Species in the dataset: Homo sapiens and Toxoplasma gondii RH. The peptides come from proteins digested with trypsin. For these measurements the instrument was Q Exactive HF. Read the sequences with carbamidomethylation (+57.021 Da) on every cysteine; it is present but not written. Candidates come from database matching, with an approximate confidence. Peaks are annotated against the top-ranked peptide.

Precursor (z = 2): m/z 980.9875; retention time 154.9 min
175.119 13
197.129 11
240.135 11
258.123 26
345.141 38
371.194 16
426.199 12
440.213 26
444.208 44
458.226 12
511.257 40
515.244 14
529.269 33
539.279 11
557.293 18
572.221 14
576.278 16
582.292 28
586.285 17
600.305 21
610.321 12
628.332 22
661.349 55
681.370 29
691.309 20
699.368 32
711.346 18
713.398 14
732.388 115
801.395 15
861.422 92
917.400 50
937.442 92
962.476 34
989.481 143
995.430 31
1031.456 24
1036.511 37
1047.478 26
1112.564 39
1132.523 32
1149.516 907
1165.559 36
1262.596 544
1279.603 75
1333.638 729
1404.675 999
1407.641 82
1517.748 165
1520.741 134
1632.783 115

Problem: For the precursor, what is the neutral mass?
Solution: It comes to 1959.960 Da, via (m/z − 1.00728) × 2.

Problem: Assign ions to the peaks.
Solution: 175.119: y1 +R, 661.349: y6, 732.388: y7 +A, 861.422: y8 +E, 989.481: y9 +Q, 1149.516: y10 +C, 1262.596: y11 +I, 1333.638: y12 +A, 1404.675: y13 +A, 1517.748: y14 +I, 1632.783: y15 +D, 444.208: b5, 557.293: b6 +I, 628.332: b7 +A, 699.368: b8 +A, 240.135: b3-H2O, 426.199: b5-H2O, 539.279: b6-H2O, 610.321: b7-H2O, 345.141: int(SAAD), 371.194: int(AADI)

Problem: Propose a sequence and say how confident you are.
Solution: VSAADIAAICQEAGMQAVR
Chance of being right: 99%

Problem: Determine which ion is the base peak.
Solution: mz=1404.675; ion=y13; description=the last 13 residues (AAICQEAGMQAVR), charge 1+

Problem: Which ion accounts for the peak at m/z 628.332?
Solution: Assignment for m/z 628.332: b7, i.e. the first 7 residues (VSAADIA), charge 1+.